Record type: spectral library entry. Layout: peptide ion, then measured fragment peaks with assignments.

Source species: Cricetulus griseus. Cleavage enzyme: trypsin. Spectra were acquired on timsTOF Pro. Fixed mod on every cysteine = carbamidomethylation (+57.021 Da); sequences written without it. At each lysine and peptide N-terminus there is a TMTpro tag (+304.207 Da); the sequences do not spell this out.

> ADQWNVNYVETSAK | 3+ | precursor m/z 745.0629
110.072:3
136.076:35 <imm(Y)>
159.093:54 <imm(W)>
186.123:7
237.142:4
239.086:6
253.243:56
255.250:62
257.258:70
259.252:100
263.274:82
265.284:79
281.195:7
287.154:4
291.186:4
337.170:6
339.127:6
345.208:4
451.318:7 <y1>
491.278:6 <b2>
522.352:11 <y2>
609.385:11 <y3>
619.331:36 <b3>
710.431:23 <y4>
777.416:6 <a4>
790.401:4
805.416:17 <b4>
821.468:6 <y5-H2O>
839.472:18 <y5>
919.455:26 <b5>
938.547:8 <y6>
979.553:5
1018.527:9 <b6>
1070.514:5
1132.568:6 <b7>
1295.629:11 <b8>
1333.750:4
1487.854:5
1489.841:40
1491.848:7
Assignment confidence: confident